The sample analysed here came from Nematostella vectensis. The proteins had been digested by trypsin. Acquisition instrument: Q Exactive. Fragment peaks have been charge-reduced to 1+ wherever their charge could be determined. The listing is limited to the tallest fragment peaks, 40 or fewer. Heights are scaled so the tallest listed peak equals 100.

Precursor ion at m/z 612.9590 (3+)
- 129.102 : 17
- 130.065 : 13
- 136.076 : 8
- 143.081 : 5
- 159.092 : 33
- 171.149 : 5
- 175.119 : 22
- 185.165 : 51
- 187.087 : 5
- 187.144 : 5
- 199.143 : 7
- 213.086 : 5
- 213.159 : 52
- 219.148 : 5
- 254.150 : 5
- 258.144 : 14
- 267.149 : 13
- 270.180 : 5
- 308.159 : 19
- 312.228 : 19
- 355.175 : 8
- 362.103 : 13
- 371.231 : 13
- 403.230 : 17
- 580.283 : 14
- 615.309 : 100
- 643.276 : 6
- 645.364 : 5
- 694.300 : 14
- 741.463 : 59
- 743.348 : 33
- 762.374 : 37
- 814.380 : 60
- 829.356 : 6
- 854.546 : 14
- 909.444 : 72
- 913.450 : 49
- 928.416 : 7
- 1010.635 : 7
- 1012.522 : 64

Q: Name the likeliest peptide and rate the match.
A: MDDLPAWVFFPDVER
How sure: firm
Other contenders: none

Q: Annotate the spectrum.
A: 159.092 is immonium W, 175.119 is y1+, 308.159 is y5++, 355.175 is internal PAW, 362.103 is b3+, 403.230 is y3+, 615.309 is y5+, 643.276 is b6+, 762.374 is y6+, 829.356 is b7+, 909.444 is y7+, 928.416 is b8+

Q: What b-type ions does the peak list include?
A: b3, b6, b7 and b8.

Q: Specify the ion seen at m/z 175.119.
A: The ion y1+ accounts for m/z 175.119: the last residue (R), charge 1+.

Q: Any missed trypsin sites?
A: Zero missed sites.